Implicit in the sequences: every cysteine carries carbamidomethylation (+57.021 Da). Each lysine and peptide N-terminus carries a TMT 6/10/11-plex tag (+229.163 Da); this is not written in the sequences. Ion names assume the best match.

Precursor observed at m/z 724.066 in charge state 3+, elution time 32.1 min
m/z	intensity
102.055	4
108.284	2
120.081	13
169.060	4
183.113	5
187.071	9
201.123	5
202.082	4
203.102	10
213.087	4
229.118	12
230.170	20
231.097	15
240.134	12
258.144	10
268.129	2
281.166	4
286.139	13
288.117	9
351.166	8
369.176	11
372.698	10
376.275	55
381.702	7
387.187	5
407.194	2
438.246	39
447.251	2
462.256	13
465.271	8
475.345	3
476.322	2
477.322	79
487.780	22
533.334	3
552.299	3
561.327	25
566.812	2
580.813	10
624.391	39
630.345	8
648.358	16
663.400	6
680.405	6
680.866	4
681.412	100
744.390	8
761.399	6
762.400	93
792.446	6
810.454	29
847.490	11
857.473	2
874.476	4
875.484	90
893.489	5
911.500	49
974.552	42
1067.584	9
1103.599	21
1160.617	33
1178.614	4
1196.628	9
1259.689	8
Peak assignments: {"376.28": "y_1", "477.32": "y_2", "624.39": "y_3", "681.41": "y_4", "810.45": "y_5", "911.50": "y_6", "1067.58": "y_8", "1196.63": "y_9", "462.26": "b_2", "561.33": "b_3", "648.36": "b_4", "762.40": "b_5", "875.48": "b_6", "974.55": "b_7", "1103.60": "b_8", "1160.62": "b_9", "1259.69": "b_10", "663.40": "y_4-H2O", "792.45": "y_5-H2O", "893.49": "y_6-H2O", "447.25": "y_6-H2O^2+", "1178.61": "y_9-H2O", "630.35": "b_4-H2O", "744.39": "b_5-H2O", "857.47": "b_6-H2O", "533.33": "a_3", "847.49": "a_6", "169.06": "EG-H2O internal", "183.11": "VT-H2O internal", "187.07": "EG internal", "201.12": "VT internal", "202.08": "SN internal", "203.10": "TE-CO internal", "213.09": "TE-H2O internal", "229.12": "VE internal", "231.10": "TE internal", "240.13": "GVT-H2O internal", "258.14": "GVT internal", "268.13": "VEG-H2O internal", "286.14": "VEG internal", "288.12": "TEG internal", "387.19": "EGVT internal", "102.06": "imm E", "120.08": "imm F", "230.17": "whole tag"}
Hits:
1. TMVSNLVEGVTEGFTK: 0.99
PTMs: only the fixed ones
Elemental formula: C90[13C]8H162N20[15N]2O30S
Theoretical neutral mass: 2169.1757 Da
Matched intensity: 86%
Source protein: Large ribosomal subunit protein uL6 (rplF, A0A222ETZ5)
Location: 70-85
Neutral mass: 2169.176 Da

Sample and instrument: This one is from Qipengyuania flava. Sample conditions: strain: 21-3; genome: CP032228; material: cells; genotype: wild type; medium: 2216E marine broth in artificial seawater. Proteolysis: trypsin. MS instrument: Q Exactive Plus | fragmentation: HCD.